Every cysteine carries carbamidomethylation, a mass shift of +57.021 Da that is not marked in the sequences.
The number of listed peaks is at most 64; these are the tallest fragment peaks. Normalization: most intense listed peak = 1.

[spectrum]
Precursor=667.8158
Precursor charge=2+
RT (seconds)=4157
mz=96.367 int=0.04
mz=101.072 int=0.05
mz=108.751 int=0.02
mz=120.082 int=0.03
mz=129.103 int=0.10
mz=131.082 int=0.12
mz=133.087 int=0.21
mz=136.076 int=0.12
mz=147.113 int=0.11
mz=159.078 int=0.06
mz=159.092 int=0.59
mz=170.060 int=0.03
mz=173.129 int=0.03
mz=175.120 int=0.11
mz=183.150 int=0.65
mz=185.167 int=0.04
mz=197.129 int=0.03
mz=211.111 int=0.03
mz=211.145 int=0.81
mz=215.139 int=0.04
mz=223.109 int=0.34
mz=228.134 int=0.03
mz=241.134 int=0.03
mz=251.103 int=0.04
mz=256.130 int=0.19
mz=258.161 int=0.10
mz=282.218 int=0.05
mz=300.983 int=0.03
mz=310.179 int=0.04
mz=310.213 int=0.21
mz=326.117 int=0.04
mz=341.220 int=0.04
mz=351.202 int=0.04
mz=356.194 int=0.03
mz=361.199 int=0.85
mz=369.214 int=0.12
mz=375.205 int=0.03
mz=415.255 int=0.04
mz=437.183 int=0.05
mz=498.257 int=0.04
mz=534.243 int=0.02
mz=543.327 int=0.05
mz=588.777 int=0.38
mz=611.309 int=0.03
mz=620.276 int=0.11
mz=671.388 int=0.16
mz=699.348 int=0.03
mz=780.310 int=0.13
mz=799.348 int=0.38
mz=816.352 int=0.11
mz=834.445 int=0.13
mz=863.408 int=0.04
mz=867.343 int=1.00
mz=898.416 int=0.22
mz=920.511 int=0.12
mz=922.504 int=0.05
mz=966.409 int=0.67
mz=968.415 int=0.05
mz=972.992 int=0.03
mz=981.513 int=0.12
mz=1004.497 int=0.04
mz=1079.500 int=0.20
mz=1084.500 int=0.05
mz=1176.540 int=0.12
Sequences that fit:
1. SAPLVSCSGDWR	99%
Chemical formula: C56H87N17O19S
Theoretical neutral mass: 1333.6085 Da
Protein match: Solute carrier family 22 member 3 (Slc22a3, Q9WTW5)
Precursor neutral mass: 1333.617 Da
What each peak is: 131.082 -> a2, 159.078 -> b2, 159.092 -> imm(W), 175.120 -> y1, 183.150 -> internal PL-28, 211.145 -> internal PL, 228.134 -> a3, 256.130 -> b3, 310.213 -> internal PLV, 341.220 -> a4, 351.202 -> b4-18, 361.199 -> y2, 369.214 -> b4, 588.777 -> y10^2, 620.276 -> y5, 780.310 -> y6, 867.343 -> y7, 966.409 -> y8, 1079.500 -> y9, 1176.540 -> y10

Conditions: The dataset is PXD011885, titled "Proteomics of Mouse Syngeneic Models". The origin of the sample is Mus musculus. Recorded for this sample: strain: EL4; tumor type: T cell lymphoma; extract: membrane-enriched fraction. The peptides come from proteins digested with trypsin. Instrument: Q Exactive, HCD.